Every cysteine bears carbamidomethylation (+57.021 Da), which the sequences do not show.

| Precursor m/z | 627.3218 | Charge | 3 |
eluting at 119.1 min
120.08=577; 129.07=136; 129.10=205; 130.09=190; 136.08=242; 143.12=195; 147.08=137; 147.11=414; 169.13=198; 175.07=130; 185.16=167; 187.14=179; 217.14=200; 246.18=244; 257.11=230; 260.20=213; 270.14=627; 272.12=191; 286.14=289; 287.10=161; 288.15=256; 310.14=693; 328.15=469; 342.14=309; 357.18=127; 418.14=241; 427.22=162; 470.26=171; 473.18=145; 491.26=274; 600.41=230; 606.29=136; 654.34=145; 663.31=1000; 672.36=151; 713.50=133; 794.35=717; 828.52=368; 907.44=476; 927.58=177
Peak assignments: y6 (663.31) | y7 (794.35) | b3-H2O (270.14) | y8 (907.44) | y1 (147.11) | internal DGL (286.14) | y4 (491.26) | b3 (288.15) | y2 (246.18) | internal MGDN (418.14) | y1-H2O (129.10) | internal VDG (272.12) | y1-NH3 (130.09) | internal GDN (287.10) | b7 (672.36) | b7-H2O (654.34) | a2 (147.08) | y5 (606.29) | b2 (175.07)
Rank 1: SSIVDGLSTLIMGDNMVK, probability 99%
Modified residues: none | Chemical formula: C79H138N20O28S2 | Precursor error: +0.3 ppm | Matched intensity: 53% | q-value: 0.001 | Precursor neutral mass: 1878.944 Da

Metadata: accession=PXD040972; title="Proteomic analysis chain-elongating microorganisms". A chain-elongating enrichment culture dominated by Clostridium kluyveri was grown in batch bioreactors with ethanol as the only substrate (or with added acetate or butyrate) to test whether the catabolic stoichiometry shifts, for example to direct ethanol-to-hexanoate conversion. Whole-cell shotgun proteomics compared biomass from the inoculum with samples taken at the start of later metabolic phases of the ethanol-only batch, each injected in technical replicate. The sample: organism: Clostridium kluyveri-dominated enrichment culture; material: cell pellet; medium: mineral medium. Enzyme used for proteolysis: trypsin. The fragmentation method was HCD, and the measurements were made on Q Exactive.